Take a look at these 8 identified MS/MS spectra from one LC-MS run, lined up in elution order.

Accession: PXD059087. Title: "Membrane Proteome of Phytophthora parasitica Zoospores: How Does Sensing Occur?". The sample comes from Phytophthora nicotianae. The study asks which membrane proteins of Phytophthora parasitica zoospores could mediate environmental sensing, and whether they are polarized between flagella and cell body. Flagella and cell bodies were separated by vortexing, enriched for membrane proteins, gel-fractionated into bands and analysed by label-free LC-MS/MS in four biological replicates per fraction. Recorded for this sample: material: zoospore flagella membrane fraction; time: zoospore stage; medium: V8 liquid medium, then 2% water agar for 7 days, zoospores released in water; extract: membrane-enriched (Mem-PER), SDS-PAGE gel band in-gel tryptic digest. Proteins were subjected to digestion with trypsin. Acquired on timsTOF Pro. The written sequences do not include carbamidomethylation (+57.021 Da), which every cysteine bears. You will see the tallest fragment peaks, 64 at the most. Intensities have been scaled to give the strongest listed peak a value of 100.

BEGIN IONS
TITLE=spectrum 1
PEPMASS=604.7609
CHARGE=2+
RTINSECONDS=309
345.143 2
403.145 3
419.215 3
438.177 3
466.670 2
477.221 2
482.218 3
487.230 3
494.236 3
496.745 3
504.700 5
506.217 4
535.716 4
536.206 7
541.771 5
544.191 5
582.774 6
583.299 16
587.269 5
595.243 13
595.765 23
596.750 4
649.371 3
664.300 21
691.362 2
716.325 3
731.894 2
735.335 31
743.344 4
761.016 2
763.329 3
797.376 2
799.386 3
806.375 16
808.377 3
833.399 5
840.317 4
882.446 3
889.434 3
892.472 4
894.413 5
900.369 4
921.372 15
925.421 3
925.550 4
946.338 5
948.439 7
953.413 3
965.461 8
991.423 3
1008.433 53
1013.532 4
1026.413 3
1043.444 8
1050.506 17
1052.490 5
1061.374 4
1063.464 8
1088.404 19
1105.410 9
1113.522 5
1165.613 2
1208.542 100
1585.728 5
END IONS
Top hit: AESDAAAAEMDK (prob. 90%)
Precursor error: +3.8 ppm | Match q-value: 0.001
Marked peaks: 1008.433 -> y10, 735.335 -> y7, 664.300 -> y6, 806.375 -> y8, 403.145 -> b4, 345.143 -> SDAA internal

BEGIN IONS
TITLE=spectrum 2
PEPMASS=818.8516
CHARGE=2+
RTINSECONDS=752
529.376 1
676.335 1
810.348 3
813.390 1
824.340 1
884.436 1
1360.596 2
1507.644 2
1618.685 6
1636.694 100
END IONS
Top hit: EFTDEMAHEGANTGK (prob. 90%)
Precursor error: +3.1 ppm | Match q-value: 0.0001 | Taxon: Phytophthora nicotianae
Marked peaks: 810.348 -> precursor-NH3++, 1507.644 -> y14, 1360.596 -> y13, 676.335 -> y7, 884.436 -> y9, 813.390 -> y8

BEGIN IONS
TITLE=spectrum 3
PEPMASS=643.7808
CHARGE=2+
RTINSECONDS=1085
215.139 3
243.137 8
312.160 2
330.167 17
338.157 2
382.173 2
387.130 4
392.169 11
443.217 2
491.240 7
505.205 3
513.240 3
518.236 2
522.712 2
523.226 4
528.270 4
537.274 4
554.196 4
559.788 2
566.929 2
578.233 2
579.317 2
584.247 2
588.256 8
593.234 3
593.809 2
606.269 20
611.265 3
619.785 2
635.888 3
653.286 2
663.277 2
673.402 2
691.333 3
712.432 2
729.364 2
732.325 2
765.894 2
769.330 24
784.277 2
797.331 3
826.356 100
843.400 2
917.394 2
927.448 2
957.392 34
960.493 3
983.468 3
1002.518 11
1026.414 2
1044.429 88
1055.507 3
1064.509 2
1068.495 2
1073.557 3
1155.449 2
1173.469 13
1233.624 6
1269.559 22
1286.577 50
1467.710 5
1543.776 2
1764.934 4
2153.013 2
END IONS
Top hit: LESMGYDVGCR (prob. 99%)
Precursor error: +3.1 ppm | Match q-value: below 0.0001
Marked peaks: 826.356 -> y7, 1044.429 -> y9, 957.392 -> y8, 769.330 -> y6, 606.269 -> y5, 330.167 -> b3, 1173.469 -> y10, 392.169 -> y3, 243.137 -> b2, 588.256 -> y5-H2O, 491.240 -> y4, 215.139 -> a2, 518.236 -> b5, 522.712 -> y9++, 578.233 -> y10-H2O++, 312.160 -> b3-H2O, 1026.414 -> y9-H2O, 663.277 -> b6-H2O, 1155.449 -> y10-H2O

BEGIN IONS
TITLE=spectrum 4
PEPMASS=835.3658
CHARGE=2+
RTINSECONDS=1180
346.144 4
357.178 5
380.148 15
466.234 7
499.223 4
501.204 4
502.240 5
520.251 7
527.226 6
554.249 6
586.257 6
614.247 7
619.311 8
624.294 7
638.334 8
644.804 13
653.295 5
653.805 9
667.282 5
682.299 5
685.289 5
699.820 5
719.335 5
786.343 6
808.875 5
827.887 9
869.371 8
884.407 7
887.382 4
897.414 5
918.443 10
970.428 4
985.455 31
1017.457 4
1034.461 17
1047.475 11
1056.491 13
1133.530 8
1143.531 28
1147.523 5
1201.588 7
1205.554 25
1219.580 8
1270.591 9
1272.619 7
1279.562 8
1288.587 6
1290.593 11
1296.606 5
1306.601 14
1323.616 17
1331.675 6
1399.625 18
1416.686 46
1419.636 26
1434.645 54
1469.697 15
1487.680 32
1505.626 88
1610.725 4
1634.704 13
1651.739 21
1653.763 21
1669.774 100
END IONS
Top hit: SYEFSATTTQYEDK (prob. 99%)
Precursor error: +0.9 ppm | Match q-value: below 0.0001
Marked peaks: 1505.626 -> b13-H2O, 985.455 -> y8, 1143.531 -> y10, 1419.636 -> y12, 380.148 -> b3, 1056.491 -> y9, 1290.593 -> y11, 869.371 -> b8-H2O, 1279.562 -> b11, 614.247 -> b5, 884.407 -> y7, 786.343 -> b7, 554.249 -> y4, 586.257 -> a5, 685.289 -> b6, 667.282 -> b6-H2O, 887.382 -> b8, 970.428 -> b9-H2O

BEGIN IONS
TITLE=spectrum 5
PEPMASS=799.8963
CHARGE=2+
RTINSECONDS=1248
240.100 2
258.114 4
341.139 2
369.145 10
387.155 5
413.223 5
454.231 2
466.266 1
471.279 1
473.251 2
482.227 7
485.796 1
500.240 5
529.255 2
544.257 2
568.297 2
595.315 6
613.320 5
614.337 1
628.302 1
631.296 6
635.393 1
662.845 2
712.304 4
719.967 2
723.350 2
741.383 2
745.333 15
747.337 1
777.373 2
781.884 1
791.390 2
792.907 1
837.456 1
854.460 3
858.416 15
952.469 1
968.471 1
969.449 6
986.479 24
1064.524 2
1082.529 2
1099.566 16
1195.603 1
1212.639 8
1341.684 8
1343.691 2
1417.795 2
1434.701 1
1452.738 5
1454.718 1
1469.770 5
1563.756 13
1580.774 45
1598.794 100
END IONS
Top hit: EQELLQLNSMHEK (prob. 99%)
Precursor error: +0.7 ppm | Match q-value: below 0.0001
Marked peaks: 1598.794 -> precursor, 986.479 -> y8, 1099.566 -> y9, 858.416 -> y7, 745.333 -> y6, 369.145 -> b3-H2O, 1341.684 -> y11, 1212.639 -> y10, 482.227 -> b4-H2O, 595.315 -> b5-H2O, 969.449 -> y8-NH3, 631.296 -> y5, 613.320 -> b5, 387.155 -> b3, 413.223 -> y3, 1469.770 -> y12, 1452.738 -> y12-NH3, 500.240 -> b4, 258.114 -> b2, 854.460 -> b7, 662.845 -> y11-NH3++, 240.100 -> b2-H2O, 741.383 -> b6, 1082.529 -> y9-NH3, 544.257 -> y4, 791.390 -> precursor-NH3++, 837.456 -> b7-NH3, 1195.603 -> y10-NH3, 1434.701 -> b12-H2O, 968.471 -> y8-H2O

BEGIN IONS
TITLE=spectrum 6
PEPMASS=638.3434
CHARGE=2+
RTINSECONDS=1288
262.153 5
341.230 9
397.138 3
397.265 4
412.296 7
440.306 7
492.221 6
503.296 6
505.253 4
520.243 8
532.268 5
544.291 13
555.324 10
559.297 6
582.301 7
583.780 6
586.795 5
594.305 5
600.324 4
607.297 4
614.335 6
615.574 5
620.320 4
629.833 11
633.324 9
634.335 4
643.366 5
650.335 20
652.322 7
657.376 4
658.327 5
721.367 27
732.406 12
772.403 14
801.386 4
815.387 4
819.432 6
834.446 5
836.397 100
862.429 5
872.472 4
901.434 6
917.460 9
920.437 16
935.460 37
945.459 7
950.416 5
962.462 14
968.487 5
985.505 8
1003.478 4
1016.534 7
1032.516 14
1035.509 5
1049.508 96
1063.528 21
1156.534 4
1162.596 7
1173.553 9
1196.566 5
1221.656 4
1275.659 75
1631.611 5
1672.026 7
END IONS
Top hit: LLNVDAM(ox)QISR (prob. 99%)
Precursor error: +5.5 ppm | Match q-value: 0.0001
Marked peaks: 836.397 -> y7, 1049.508 -> y9, 935.460 -> y8, 721.367 -> y6, 650.335 -> y5, 772.403 -> y7-CH4SO, 629.833 -> precursor-NH3++, 555.324 -> b5, 917.460 -> y8-H2O, 985.505 -> y9-CH4SO, 1162.596 -> y10, 503.296 -> y4, 901.434 -> b8, 262.153 -> y2

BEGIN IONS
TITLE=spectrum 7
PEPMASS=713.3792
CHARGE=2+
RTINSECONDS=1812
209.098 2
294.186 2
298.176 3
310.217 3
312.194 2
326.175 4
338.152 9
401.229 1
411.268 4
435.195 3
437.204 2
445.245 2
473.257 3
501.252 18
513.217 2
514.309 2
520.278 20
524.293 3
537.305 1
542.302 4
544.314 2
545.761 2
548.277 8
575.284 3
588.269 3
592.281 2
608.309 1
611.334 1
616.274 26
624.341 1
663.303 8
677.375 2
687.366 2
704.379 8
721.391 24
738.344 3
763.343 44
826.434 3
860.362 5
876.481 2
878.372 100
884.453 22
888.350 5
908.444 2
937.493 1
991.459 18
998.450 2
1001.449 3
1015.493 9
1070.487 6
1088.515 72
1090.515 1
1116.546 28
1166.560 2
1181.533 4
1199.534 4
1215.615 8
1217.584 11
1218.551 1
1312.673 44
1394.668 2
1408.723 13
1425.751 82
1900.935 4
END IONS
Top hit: LPVTMYPSNYIK (prob. 99%)
Precursor error: +4.5 ppm | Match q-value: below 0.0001
Marked peaks: 1425.751 -> precursor, 1312.673 -> y11, 1116.546 -> y9, 721.391 -> y6, 884.453 -> y7, 520.278 -> y4-NH3, 1015.493 -> y8, 1215.615 -> y10, 704.379 -> precursor-H2O++, 542.302 -> b5, 411.268 -> b4, 298.176 -> PVT internal, 524.293 -> b5-H2O, 575.284 -> PSNYI internal, 310.217 -> b3, 592.281 -> PVTMY internal, 1166.560 -> b10, 514.309 -> a5, 608.309 -> y10++, 624.341 -> y5, 537.305 -> y4

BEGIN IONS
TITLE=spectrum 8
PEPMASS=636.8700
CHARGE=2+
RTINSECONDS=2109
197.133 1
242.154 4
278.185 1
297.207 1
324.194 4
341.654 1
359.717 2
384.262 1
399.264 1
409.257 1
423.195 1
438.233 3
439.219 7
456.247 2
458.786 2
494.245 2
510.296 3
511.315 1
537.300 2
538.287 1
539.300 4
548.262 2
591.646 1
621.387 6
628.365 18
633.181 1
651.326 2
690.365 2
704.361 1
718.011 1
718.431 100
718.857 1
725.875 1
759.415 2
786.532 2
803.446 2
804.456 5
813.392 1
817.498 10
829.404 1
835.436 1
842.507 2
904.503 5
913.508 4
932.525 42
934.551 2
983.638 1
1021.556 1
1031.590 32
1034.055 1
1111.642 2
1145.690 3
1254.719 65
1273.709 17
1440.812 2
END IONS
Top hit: QLVDVPSFLVR (prob. 90%)
Precursor error: +1.3 ppm | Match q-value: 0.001
Marked peaks: 718.431 -> y6, 932.525 -> y8, 1031.590 -> y9, 628.365 -> precursor-NH3++, 817.498 -> y7, 439.219 -> b4-NH3, 621.387 -> y5, 242.154 -> b2, 324.194 -> b3-NH3, 438.233 -> b4-H2O, 537.300 -> b5-H2O, 456.247 -> b4, 359.717 -> y6++, 409.257 -> y7++, 538.287 -> b5-NH3